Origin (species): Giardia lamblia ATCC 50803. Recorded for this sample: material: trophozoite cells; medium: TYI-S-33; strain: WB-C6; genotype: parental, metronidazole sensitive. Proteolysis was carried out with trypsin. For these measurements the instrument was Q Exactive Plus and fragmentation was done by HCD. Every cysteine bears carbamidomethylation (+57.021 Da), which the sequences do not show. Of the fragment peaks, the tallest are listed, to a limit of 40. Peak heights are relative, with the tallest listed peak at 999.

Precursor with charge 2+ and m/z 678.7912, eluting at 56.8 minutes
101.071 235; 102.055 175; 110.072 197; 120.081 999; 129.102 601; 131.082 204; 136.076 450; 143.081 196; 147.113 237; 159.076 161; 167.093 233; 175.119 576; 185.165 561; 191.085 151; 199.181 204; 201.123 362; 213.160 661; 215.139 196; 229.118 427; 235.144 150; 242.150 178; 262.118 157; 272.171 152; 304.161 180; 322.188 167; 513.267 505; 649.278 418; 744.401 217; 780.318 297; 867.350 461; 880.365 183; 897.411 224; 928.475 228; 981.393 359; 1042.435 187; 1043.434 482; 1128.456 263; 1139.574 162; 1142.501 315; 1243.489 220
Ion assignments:
175.119,y1 +R
304.161,y2 +E
649.278,y5 +SEE
780.318,y6 +M
867.350,y7 +S
981.393,y8 +N
1128.456,y9 +F
1243.489,y10 +D
229.118,b2 +ID
201.123,a2
102.055,Imm-E
120.081,Imm-F
What it could be:
- IDFNSMSEEER, secure
Modifications: none
Chemical formula: C55H85N15O23S
Monoisotopic mass: 1355.5663 Da
Error: +1.1 ppm
Share of listed intensity explained: 38%
Bond coverage: 8 of 10
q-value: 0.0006
Species: Giardia intestinalis
Termini: one end was not made by the enzyme
Stretches of unproven order: S7-E9